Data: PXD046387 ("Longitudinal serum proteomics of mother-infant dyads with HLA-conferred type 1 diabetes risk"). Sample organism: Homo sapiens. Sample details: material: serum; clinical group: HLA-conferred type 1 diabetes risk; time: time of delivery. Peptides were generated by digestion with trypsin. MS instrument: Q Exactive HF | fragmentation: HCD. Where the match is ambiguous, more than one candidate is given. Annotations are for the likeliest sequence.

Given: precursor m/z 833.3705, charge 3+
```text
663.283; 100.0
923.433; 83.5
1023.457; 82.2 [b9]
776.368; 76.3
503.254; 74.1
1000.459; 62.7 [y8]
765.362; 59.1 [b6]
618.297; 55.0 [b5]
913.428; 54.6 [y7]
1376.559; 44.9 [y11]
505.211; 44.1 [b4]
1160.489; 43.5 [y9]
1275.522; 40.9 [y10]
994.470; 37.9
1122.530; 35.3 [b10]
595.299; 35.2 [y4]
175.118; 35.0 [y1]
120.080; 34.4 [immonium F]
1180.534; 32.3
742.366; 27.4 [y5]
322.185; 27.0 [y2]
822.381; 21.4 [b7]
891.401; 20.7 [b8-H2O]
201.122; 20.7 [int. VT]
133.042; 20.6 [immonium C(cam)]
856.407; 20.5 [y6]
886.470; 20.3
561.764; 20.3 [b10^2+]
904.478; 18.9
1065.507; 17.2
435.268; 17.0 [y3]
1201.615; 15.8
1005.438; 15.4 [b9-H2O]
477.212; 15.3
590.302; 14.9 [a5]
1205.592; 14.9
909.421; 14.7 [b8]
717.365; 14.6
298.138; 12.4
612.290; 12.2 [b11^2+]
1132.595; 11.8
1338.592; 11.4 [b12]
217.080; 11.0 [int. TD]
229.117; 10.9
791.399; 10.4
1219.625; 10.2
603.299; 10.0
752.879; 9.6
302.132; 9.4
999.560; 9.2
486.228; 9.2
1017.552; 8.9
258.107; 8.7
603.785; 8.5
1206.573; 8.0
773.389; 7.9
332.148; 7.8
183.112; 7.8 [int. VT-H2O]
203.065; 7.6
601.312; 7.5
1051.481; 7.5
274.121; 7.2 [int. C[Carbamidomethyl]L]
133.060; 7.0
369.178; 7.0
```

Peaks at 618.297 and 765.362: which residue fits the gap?
Gap of 147.065 observed, consistent with residue mass 147.068 for phenylalanine (F).

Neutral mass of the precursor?
Neutral mass: 2497.090 Da; formula: (m/z − 1.00728) × 3.

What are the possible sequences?
[Gln->pyro-Glu]-QQQHLFGSNVTDC[Carbamidomethyl]SGNFC[Carbamidomethyl]LFR
Probability correct: 99%

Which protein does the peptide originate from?
Serotransferrin (TF, P02787), residues 622 to 642.